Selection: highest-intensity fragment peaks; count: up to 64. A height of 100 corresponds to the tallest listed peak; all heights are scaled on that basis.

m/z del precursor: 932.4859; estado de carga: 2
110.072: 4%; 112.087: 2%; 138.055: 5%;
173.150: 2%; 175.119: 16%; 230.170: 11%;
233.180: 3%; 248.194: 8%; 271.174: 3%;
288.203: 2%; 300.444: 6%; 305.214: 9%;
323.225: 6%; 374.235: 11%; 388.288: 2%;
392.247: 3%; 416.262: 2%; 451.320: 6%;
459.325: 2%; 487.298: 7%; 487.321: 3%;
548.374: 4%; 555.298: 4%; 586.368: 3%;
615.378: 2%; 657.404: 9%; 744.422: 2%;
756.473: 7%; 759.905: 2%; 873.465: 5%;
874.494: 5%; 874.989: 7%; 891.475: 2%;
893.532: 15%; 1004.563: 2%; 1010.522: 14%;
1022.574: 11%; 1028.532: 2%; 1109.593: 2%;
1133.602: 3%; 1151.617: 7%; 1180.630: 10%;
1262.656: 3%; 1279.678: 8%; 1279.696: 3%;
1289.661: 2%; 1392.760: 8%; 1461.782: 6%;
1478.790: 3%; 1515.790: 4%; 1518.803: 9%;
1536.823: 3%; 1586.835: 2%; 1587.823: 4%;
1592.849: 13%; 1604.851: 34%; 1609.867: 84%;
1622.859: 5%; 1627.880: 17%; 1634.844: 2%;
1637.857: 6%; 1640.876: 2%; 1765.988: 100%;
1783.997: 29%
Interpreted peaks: 175.119 is y1+ +R, 288.203 is y2+ +L, 416.262 is y3+ +Q, 487.298 is y4+ +A, 586.368 is y5+ +V, 657.404 is y6+ +A, 756.473 is y7+ +V, 893.532 is y8+ +H, 1022.574 is y9+ +E, 1151.617 is y10+ +E, 1279.678 is y11+ +Q, 1392.760 is y12+ +L, 271.174 is y2-NH3+, 1004.563 is y9-H2O+, 1133.602 is y10-H2O+, 1262.656 is y11-NH3+, 487.321 is b2-H3PO4+, 615.378 is b3-H3PO4+, 744.422 is b4-H3PO4+, 873.465 is b5-H3PO4+, 1010.522 is b6-H3PO4+, 1109.593 is b7-H3PO4+, 555.298 is b7-H3PO4++, 1180.630 is b8-H3PO4+, 1279.696 is b9-H3PO4+, 1478.790 is b11-H3PO4+, 110.072 is imm. H, 112.087 is imm. R-NH3, 305.214 is intact tag
Leading candidate: [TMTpro]-S[Phospho]LQEEHVAVAQLR, confident
Mods: a TMTpro tag on the N-terminus and phosphorylation on S1
Share of listed intensity explained: 29%
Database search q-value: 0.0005
Source protein: Plectin (PLEC, Q15149)
Location: 1732-1744
Organism: Homo sapiens
Observed mass: 1862.957 Da

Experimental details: Sample origin: Homo sapiens. The sample: material: left ventricular myocardium. Digestion protease: trypsin. Instrument: Q Exactive HF-X. Processing: isotope clusters collapsed and converted to charge 1; other peaks left as measured.